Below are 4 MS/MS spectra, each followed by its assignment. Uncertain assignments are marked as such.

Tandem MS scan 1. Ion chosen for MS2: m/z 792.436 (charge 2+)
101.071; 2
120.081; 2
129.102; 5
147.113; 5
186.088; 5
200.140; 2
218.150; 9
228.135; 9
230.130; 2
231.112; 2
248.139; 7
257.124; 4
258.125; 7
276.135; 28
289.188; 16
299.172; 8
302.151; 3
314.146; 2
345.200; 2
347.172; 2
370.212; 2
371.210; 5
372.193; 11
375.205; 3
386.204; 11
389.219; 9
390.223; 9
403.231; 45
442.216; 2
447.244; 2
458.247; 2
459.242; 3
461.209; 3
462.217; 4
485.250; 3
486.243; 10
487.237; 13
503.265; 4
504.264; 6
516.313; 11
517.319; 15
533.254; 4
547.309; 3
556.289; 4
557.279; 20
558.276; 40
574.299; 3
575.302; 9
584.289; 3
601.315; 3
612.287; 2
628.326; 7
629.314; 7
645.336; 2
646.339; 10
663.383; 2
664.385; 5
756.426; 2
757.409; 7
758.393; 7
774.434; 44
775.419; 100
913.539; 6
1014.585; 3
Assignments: y1 (147.11), y9 (913.54), y10 (1014.59), y1-H2O (129.10)
Plausible peptides:
1) AAAENLTPVTLELGGK: 0.40
2) none of these: 0.60
Measured neutral mass: 1582.857 Da

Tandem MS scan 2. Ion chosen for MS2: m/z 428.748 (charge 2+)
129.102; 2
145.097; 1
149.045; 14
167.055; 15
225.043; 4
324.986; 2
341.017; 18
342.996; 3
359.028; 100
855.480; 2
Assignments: nothing assigned
Plausible peptides: unknown
Measured neutral mass: 855.481 Da

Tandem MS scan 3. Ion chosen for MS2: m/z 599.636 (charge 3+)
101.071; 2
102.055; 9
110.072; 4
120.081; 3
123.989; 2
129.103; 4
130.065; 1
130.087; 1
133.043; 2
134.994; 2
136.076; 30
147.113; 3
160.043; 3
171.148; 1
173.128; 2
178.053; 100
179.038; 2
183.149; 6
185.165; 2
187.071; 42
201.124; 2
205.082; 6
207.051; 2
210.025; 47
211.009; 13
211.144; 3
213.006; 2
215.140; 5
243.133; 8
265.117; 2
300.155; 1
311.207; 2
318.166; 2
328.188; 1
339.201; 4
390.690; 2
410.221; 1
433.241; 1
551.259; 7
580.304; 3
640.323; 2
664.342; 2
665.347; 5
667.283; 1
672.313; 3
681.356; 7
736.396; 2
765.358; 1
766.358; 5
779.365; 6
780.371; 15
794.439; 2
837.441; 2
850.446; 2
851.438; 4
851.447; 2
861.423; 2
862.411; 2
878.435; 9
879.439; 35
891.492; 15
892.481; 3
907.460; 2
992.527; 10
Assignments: nothing assigned
Plausible peptides: none found
Measured neutral mass: 1795.886 Da

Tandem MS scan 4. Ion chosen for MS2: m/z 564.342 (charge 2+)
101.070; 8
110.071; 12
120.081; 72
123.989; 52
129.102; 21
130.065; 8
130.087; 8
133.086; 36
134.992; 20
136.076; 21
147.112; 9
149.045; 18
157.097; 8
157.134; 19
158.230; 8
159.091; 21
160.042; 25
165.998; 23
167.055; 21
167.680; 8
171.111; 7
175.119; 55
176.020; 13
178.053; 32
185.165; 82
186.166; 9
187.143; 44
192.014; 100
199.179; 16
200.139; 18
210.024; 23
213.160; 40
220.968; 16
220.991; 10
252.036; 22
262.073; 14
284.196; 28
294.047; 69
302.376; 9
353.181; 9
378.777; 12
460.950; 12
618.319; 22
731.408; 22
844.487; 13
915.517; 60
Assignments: y1 (175.12), y5 (618.32), y6 (731.41), y7 (844.49), y8 (915.52), b2 (213.16), b3 (284.20), a2 (185.17), a2 isotope (186.17)
Plausible peptides:
1) LVALLNTLDR: 0.85
2) none of these: 0.15
Protein: Serine/threonine-protein phosphatase 2A activator (PTPA, Q15257)
Taxon: Homo sapiens
Measured neutral mass: 1126.669 Da

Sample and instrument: Proteins were digested with trypsin. The measurements were made on Orbitrap Fusion. The peak lists were processed by MaxQuant, which moves fragments of known charge to their 1+ m/z.